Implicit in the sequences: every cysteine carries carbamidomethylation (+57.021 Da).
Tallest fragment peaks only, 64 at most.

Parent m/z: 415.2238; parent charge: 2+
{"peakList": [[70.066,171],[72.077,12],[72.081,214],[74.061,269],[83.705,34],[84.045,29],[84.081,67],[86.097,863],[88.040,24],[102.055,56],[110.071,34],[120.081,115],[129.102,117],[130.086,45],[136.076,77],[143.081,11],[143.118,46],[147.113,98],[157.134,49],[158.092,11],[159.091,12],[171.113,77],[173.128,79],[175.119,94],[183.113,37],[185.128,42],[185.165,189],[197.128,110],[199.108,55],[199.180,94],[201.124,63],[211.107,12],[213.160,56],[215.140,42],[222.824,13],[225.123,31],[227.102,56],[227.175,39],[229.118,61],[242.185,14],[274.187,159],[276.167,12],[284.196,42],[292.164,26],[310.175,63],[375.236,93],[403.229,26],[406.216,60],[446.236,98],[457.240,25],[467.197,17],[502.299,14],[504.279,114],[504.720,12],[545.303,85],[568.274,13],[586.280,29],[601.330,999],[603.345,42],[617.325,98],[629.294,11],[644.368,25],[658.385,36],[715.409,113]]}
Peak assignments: 175.119 y1, 276.167 y2, 375.236 y3, 504.279 y4, 601.330 y5, 229.118 b2, 158.092 y1-17, 292.164 y5-18(2+), 211.107 b2-18, 201.124 a2, 406.216 prec-18(2+), 70.066 imm. P, 72.081 imm. V, 74.061 imm. T, 84.045 imm. E-18, 102.055 imm. E
Sequence: [+27.9949]-VTPEVTR
Reliability: 75%
Runners-up: VT[+27.9949]PEVTR (15%)
Measured neutral mass: 828.433 Da

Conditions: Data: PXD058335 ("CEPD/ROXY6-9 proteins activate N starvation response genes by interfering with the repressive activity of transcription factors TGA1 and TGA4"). Sample source (organism): Arabidopsis thaliana. Sample details: strain: Col-0; material: root; treatment: biotin 150 µM, 1 h; extract: streptavidin pull-down of biotinylated proteins. The proteins underwent trypsin digestion. The experiment used Q Exactive HF as its mass spectrometer. Fragments with a clear isotope pattern were recalculated as singly charged ions.